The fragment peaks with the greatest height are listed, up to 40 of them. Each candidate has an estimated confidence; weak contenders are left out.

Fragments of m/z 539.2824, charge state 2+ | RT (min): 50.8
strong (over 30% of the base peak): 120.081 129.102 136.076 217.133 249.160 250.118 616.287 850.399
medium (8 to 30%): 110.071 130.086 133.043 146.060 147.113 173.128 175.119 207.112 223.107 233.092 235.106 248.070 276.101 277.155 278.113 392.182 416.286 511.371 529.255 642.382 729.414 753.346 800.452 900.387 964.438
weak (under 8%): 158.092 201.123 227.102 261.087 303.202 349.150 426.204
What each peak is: {"y1 +K": 147.113, "y3 +GV": 303.202, "y4 +L": 416.286, "y6 +PE": 642.382, "y7 +S": 729.414, "y8 +A": 800.452, "b2 +NY": 278.113, "b3 +A": 349.150, "y1-18": 129.102, "y1-17": 130.086, "b2-17": 261.087, "a2": 250.118, "imm. Y": 136.076}
Ranking:
1. NYASPELGVK, 99%
Theoretical neutral mass: 1076.5502 Da; Mass error: +0.0 ppm; Intensity explained: 41%; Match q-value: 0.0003; Observed mass: 1076.550 Da; Termini: one end was not made by the enzyme

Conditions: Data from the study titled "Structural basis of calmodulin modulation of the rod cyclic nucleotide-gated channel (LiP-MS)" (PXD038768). Sampled organism(s): Bos taurus. Limited proteolysis coupled to mass spectrometry (LiP-MS) was used to map structural changes in the rod cyclic nucleotide-gated channel when it binds calmodulin, directly in native bovine rod outer segment membranes. Membrane suspensions were incubated with increasing amounts of calmodulin (0-3 ug) and briefly digested with proteinase K (LiP), or mock-treated with water as trypsin-only controls, in quadruplicates. Experimental condition: material: rod outer segment membranes. The proteins had been digested by trypsin. The instrument was Orbitrap Exploris 480, and the fragmentation method was HCD.